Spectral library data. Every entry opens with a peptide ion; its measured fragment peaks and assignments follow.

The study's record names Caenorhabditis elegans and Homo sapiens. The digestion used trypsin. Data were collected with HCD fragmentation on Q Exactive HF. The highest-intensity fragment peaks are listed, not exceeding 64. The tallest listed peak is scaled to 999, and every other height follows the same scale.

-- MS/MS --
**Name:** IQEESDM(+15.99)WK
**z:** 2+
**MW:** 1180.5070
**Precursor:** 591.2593
# MZ, int, label
84.044, 82, E-H2O immonium
84.081, 132, K-NH3 immonium
86.096, 999, L/I immonium
86.102, 36, 
87.402, 28, 
97.983, 21, 
97.990, 25, 
101.071, 48, Q immonium
102.055, 67, E immonium
110.071, 107, 
110.529, 21, 
110.619, 31, 
120.081, 30, 
129.102, 119, y1-H2O
130.066, 37, 
130.086, 65, y1-NH3
131.118, 222, 
136.076, 67, 
147.112, 151, y1
159.091, 34, W immonium
167.152, 26, 
173.129, 35, 
175.119, 112, 
195.074, 25, 
208.096, 57, 
213.087, 47, 
221.594, 40, 
225.123, 78, b2-NH3
241.082, 44, 
242.150, 124, b2
255.076, 26, 
260.195, 30, 
262.152, 37, 
269.956, 21, 
274.119, 94, 
276.167, 51, 
280.118, 22, 
302.111, 41, 
303.627, 42, 
303.667, 49, 
333.190, 59, y2
363.198, 60, 
375.239, 52, 
416.227, 47, y3-CH4SO
461.134, 27, 
476.282, 51, 
480.224, 68, y3
577.329, 91, 
595.249, 31, y4
618.290, 31, y5-CH4SO
682.286, 51, y5
706.368, 46, 
747.332, 32, y6-CH4SO
793.320, 27, y6-H2O
811.330, 50, y6
820.416, 88, 
858.365, 51, 
876.371, 96, y7-CH4SO
922.363, 34, y7-H2O
940.374, 102, y7
987.401, 26, 
1051.395, 41, y8-NH3
1127.682, 27, 
ID confidence: 99%

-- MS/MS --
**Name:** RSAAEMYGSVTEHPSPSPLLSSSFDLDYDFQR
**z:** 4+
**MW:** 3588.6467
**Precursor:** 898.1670
# MZ, int, label
263.102, 103, internal FD
286.151, 60, y2-NH3
303.176, 119, y2
303.659, 87, 
324.227, 56, internal PLL
350.134, 170, internal SFD
369.175, 75, internal PSPS
395.226, 56, internal PSPL
401.147, 39, 
437.168, 58, internal SSFD
450.244, 535, y3
488.174, 42, 
508.309, 40, internal PSPLL
515.255, 118, b5
524.197, 60, 
565.270, 299, y4
579.313, 70, internal PSPSPL
646.297, 150, b6
692.396, 53, 
710.325, 56, b13++
710.821, 57, b13++ M+1
728.334, 741, y5
793.352, 46, b15-H2O++
802.356, 136, b15++
809.360, 53, b7
843.362, 772, y6
866.377, 49, b8
880.395, 55, 
885.397, 546, b17-H2O++
894.402, 471, b17++
935.415, 57, b9-H2O
953.410, 56, b9
956.446, 523, y7
985.481, 249, 
990.465, 53, b19-H2O++
990.980, 53, 
999.471, 999, b19++
1042.017, 102, 
1052.484, 60, b10
1053.468, 62, y8-H2O
1054.456, 52, y8-NH3
1056.011, 262, b20++
1059.550, 48, 
1071.471, 681, y8
1090.530, 182, b21-H2O++
1099.530, 83, b21++
1125.033, 55, 
1134.045, 55, b22-H2O++
1143.543, 49, 
1168.552, 94, 
1177.555, 129, b23-H2O++
1218.536, 382, y9
1282.568, 183, b12
1305.566, 202, y10
1307.567, 54, 
1317.596, 80, b25++
1375.617, 46, 
1392.607, 127, y11
1419.623, 422, b13
1422.644, 45, b27-H2O++
1443.620, 75, 
1462.631, 47, 
1479.627, 155, y12
1480.650, 111, 
ID confidence: 99%

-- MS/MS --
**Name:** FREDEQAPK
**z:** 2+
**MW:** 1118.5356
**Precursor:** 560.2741
# MZ, int, label
84.044, 242, E-H2O immonium
84.081, 666, K-NH3 immonium
86.096, 135, 
88.039, 314, D immonium
101.071, 93, Q immonium
101.107, 48, K immonium
102.055, 199, E immonium
110.071, 60, 
120.081, 111, F immonium
129.102, 460, y1-H2O
130.086, 139, y1-NH3
142.086, 276, 
147.113, 392, y1
155.081, 211, 
155.117, 54, 
158.092, 45, 
159.113, 115, 
169.097, 50, 
173.092, 245, 
175.119, 407, 
183.076, 408, 
185.092, 92, 
187.107, 150, 
195.076, 51, 
199.107, 249, 
201.087, 102, 
213.087, 78, 
216.097, 107, 
226.155, 249, y2-H2O
227.102, 332, 
234.144, 126, 
243.095, 67, 
244.165, 999, y2
252.097, 42, 
258.145, 104, 
287.148, 66, b2-NH3
290.147, 41, 
298.102, 137, 
305.182, 60, 
314.134, 56, 
315.200, 119, y3
326.133, 83, 
330.127, 42, 
342.128, 60, 
344.142, 117, 
361.182, 210, 
395.155, 67, 
402.179, 88, 
490.227, 143, 
525.197, 41, 
548.243, 176, b4
577.255, 680, 
677.287, 182, b5
688.289, 86, 
694.314, 56, 
706.301, 297, 
775.427, 57, 
803.351, 587, 
805.348, 280, b6
848.387, 432, a7
862.457, 130, 
876.380, 369, b7
918.377, 82, 
933.505, 58, 
ID confidence: 99%